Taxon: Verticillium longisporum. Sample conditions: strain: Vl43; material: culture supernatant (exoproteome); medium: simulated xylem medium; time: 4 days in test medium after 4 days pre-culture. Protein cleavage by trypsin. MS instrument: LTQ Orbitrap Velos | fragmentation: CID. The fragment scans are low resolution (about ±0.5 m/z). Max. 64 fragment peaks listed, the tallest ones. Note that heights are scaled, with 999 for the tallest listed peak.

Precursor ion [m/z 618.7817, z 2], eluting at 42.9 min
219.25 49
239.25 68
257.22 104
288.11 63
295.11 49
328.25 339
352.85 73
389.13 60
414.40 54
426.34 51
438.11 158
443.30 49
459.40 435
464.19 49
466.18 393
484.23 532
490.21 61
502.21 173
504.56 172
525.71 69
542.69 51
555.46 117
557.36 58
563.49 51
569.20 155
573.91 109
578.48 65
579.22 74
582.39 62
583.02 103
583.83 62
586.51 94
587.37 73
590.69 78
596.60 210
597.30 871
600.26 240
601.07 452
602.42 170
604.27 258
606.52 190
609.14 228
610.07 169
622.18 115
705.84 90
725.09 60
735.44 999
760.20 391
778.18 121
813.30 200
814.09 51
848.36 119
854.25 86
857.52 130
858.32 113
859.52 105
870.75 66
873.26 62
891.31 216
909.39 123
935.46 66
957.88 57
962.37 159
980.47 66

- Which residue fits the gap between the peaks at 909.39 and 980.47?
  The observed gap, 71.08, agrees with the residue mass of alanine (A), 71.04.

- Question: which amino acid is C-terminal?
  Histidine, written H.

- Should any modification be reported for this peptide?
  Nope.

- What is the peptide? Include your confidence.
  EGDSLIYMATH (confident, 99%)

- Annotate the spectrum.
  735.44 = y6, 597.30 = b6-H2O, 484.23 = b5-H2O, 459.40 = y4, 328.25 = y3, 604.27 = y5-H2O, 891.31 = b8-H2O, 502.21 = b5, 962.37 = b9-H2O, 909.39 = b8, 848.36 = y7, 622.18 = y5, 257.22 = y2, 239.25 = y2-H2O, 980.47 = b9, 935.46 = y8, 389.13 = b4